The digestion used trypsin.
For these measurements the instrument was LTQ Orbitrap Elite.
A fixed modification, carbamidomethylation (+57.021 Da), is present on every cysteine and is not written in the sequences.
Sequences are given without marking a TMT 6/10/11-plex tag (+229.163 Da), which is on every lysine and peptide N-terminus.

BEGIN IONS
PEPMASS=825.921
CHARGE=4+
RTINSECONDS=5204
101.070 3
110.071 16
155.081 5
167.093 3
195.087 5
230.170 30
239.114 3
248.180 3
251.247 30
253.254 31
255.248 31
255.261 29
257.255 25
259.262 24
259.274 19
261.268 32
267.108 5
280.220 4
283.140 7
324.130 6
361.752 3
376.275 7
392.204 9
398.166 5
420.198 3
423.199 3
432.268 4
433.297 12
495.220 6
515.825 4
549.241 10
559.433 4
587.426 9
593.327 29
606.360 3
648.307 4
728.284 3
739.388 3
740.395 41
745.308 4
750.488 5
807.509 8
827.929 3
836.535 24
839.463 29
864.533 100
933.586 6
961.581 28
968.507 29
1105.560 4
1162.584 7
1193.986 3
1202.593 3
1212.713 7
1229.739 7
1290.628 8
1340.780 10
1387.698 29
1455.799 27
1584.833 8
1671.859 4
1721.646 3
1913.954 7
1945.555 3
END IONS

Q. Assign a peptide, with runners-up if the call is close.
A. KYGGPPPGQDESNQPGAGHEVFCGK, 99%

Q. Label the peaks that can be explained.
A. b4 at 864.533, y4 at 740.395, intact tag at 230.170, y6 at 968.507, y3 at 593.327, y11 at 1387.698, y5 at 839.463, b5 at 961.581, b10 at 1455.799, a4 at 836.535, H immonium at 110.071, y2 at 433.297, internal PGAGHE at 549.241, b9 at 1340.780, b1 at 587.426, b3 at 807.509, b11 at 1584.833, internal PGQ at 283.140, b8 at 1212.713, y1 at 376.275, y8 at 1162.584, internal GHE at 324.130, a5 at 933.586, internal PPGQD at 495.220, internal HE at 267.108, internal GP at 155.081, b2 at 750.488, internal PGQD at 398.166, internal GH at 195.087, b12 at 1671.859, a1 at 559.433, y7 at 1105.560, internal HE-CO at 239.114, internal GH-CO at 167.093, Q immonium at 101.070, internal GHEV at 423.199, internal PGAGH at 420.198, b12-NH3^2+ at 827.929

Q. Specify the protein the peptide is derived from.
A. Heterogeneous nuclear ribonucleoprotein R (MGAL_10B033442, A0A8B6EPK5), residues 139 to 163.

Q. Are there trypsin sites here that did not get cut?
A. The sequence shows 1: after K1.

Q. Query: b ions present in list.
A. b1, b2, b3, b4, b5, b8, b9, b10, b11 and b12.

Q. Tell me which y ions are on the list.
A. y1, y2, y3, y4, y5, y6, y7, y8 and y11.